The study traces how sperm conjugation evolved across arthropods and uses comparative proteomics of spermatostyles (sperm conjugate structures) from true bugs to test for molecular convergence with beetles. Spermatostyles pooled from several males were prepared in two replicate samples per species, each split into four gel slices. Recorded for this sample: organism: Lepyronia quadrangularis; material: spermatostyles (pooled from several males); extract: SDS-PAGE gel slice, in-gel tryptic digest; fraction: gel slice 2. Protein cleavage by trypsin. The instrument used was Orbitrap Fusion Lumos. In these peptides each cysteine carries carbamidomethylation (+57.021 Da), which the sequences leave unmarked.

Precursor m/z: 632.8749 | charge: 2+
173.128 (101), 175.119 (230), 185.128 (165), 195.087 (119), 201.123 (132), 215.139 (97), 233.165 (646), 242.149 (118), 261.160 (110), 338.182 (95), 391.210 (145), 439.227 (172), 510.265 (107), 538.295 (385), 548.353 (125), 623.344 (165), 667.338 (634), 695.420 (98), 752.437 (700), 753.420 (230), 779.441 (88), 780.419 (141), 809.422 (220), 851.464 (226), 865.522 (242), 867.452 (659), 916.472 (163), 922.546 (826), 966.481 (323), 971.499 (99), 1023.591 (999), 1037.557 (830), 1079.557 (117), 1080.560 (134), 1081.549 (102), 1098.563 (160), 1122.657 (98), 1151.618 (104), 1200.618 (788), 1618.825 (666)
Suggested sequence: AAVTGLGFLLFR (99%)
Precursor error: +1.0 ppm | Share of listed intensity explained: 30% | Backbone bonds with an ion: 8 of 11 | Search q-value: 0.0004 | Observed mass: 1263.735 Da | Stretches of unproven order: L9-F11
Ion assignments:
| m/z | ion |
|---|---|
| 1023.591 | y9 |
| 922.546 | y8 |
| 752.437 | y6 |
| 865.522 | y7 |
| 175.119 | y1 |
| 548.353 | y4 |
| 242.149 | b3 |
| 695.420 | y5 |
| 1122.657 | y10 |
Looks chimeric with: LALDVEIATYR/2 at m/z 632.35, with b2 185.128, y2 338.182, y3 439.227, y4 510.265, y5 623.344, y8 966.481